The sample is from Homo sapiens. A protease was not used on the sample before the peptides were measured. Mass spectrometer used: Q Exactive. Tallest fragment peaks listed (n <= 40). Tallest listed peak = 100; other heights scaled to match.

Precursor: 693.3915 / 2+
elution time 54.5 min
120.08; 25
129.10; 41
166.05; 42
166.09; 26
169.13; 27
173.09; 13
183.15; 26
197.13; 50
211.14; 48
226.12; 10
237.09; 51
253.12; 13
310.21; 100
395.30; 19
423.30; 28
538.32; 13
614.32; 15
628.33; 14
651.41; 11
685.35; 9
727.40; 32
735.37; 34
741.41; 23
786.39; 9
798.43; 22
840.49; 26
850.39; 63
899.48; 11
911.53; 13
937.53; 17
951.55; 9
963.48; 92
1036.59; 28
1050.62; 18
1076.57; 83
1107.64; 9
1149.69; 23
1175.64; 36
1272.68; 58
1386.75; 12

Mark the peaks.
  166.05 y(1) +M(ox)
  237.09 y(2) +A
  735.37 y(7)
  850.39 y(8) +D
  963.48 y(9) +L
  1076.57 y(10) +I
  1175.64 y(11) +V
  1272.68 y(12) +P
  211.14 b(2) +IP
  310.21 b(3) +V
  423.30 b(4) +I
  651.41 b(6) +LD
  951.55 b(9) +GKD
  1050.62 b(10) +V
  1149.69 b(11) +V
  173.09 y(2)-CH4SO
  899.48 y(9)-CH4SO
  628.33 y(12)-NH3^2
  183.15 a(2)
  395.30 a(4)
  169.13 PV-CO internal
  197.13 PV internal
  538.32 PVILD internal

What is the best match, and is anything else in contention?
IPVILDGKDVVAM(ox), confident

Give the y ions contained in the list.
y1, y2, y7, y8, y9, y10, y11 and y12.

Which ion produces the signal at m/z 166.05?
The signal at m/z 166.05 corresponds to y(1), namely the last residue (M), charge 1+.